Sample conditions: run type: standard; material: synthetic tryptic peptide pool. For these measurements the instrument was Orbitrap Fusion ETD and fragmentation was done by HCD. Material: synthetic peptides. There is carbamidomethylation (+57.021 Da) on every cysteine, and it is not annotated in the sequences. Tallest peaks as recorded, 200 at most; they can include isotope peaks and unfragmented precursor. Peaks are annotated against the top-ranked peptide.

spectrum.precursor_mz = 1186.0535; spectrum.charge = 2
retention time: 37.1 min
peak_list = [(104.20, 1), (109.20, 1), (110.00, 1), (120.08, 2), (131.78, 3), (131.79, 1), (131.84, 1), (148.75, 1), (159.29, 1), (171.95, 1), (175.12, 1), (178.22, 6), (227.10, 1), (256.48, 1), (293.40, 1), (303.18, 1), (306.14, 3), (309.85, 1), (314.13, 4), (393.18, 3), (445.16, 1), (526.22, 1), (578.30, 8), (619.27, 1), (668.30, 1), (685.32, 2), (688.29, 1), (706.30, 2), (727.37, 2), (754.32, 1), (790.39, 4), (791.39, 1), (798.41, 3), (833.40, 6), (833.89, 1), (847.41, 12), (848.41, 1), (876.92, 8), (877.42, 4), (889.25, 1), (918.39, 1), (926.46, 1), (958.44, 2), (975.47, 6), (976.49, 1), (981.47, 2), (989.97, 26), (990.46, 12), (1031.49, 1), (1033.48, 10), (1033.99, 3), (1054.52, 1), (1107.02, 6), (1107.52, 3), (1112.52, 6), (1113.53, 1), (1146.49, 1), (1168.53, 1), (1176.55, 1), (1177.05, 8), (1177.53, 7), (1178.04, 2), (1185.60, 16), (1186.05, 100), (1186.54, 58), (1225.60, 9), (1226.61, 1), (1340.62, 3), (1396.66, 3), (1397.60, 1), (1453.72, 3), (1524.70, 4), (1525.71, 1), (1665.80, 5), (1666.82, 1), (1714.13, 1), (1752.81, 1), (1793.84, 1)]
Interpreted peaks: 175.12 is y1 +R, 303.18 is y3 +GA, 578.30 is y5 +FQ, 790.39 is y7 +PD, 847.41 is y8 +G, 975.47 is y9 +Q, 1112.52 is y10 +H, 1225.60 is y11 +L, 1340.62 is y12 +D, 1453.72 is y13 +L, 727.37 is y13(2+), 1665.80 is y15 +PD, 833.40 is y15(2+), 1752.81 is y16 +S, 876.92 is y16(2+), 989.97 is y18(2+) +PE, 1033.48 is y19(2+) +S, 1107.02 is y20(2+) +F, 306.14 is b3 +SAF, 393.18 is b4 +S, 619.27 is b6 +PE, 706.30 is b7 +S, 918.39 is b9 +PD, 1146.49 is b11 +LD, 1396.66 is b13 +LH, 1524.70 is b14 +Q, 958.44 is y9-17, 688.29 is b7-18, 1177.05 is precursor-18(2+), 1177.53 is precursor-17(2+), 1186.05 is precursor(2+), 227.10 is internal-PE, 314.13 is internal-SPE, 526.22 is internal-PESPD, 120.08 is F immonium, 791.39 is y7+i, 848.41 is y8+i, 877.42 is y16(2+)+i, 990.46 is y18(2+)+i, 1033.99 is y19(2+)+i, 1107.52 is y20(2+)+i, 1113.53 is y10+i, 1178.04 is precursor-17(2+)+i, 1186.54 is precursor(2+)+i, 1226.61 is y11+i, 1525.71 is b14+i, 1666.82 is y15+i
Suggested sequence: SAFSPESPDLDLHQGPDFQGAR
Assignment confidence: almost certain
Mods: none
Elemental formula: C103H151N29O36
Intensity explained: 87%
Bonds covered: 15 of 21
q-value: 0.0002
Neutral mass: 2370.092 Da
Stretches of unproven order: S1-A2, P5-E6, P8-D9, P16-D17, F18-Q19, G20-A21